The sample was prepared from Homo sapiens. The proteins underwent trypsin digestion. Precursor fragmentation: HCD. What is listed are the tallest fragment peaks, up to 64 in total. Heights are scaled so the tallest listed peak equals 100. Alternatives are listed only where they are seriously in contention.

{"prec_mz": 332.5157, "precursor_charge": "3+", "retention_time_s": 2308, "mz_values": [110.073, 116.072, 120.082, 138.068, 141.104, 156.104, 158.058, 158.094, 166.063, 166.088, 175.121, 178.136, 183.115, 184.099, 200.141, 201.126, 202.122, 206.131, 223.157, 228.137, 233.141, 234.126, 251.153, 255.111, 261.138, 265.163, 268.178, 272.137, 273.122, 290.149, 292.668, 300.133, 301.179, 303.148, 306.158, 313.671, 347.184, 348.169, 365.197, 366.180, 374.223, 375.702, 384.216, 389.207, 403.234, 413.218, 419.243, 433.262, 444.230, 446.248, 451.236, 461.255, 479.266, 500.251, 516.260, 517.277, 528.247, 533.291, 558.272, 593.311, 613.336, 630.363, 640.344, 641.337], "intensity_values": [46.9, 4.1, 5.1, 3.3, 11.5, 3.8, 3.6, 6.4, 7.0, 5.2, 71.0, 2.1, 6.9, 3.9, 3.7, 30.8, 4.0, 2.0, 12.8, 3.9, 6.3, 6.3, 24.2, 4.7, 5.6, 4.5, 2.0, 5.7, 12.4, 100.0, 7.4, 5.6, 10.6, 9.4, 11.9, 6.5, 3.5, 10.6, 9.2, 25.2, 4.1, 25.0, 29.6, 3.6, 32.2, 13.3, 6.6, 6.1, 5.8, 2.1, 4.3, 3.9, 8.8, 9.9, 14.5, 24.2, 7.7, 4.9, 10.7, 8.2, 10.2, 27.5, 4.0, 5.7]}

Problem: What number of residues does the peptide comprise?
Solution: 8 amino acid residues.

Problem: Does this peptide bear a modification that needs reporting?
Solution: Yes, deamidation on N1.

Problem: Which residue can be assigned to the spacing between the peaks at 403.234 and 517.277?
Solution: Peak-to-peak difference 114.043; matches asparagine (N), residue mass 114.043.

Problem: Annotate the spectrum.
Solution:
175.121,y1
290.149,y2
403.234,y3
202.122,y3^2
517.277,y4
630.363,y5
384.216,y6^2
366.180,b3
479.266,b4
593.311,b5
158.094,y1-17
272.137,y2-18
273.122,y2-17
500.251,y4-17
613.336,y5-17
375.702,y6-17^2
348.169,b3-18
461.255,b4-18
201.126,a2
200.141,internal LN-28
223.157,internal IH-28
228.137,internal LN
251.153,internal IH
365.197,internal HLN
110.073,H immonium

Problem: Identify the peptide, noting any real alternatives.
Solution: N(deam)IHLNLDR
Certainty: 0.99
Close rivals: none in contention

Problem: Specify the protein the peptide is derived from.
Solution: RNA-binding protein 8A (RBM8A, Q9Y5S9), residues 101 to 108.

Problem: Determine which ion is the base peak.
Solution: m/z: 290.149 | Ion: y2 | Description: the last 2 residues (DR), charge 1+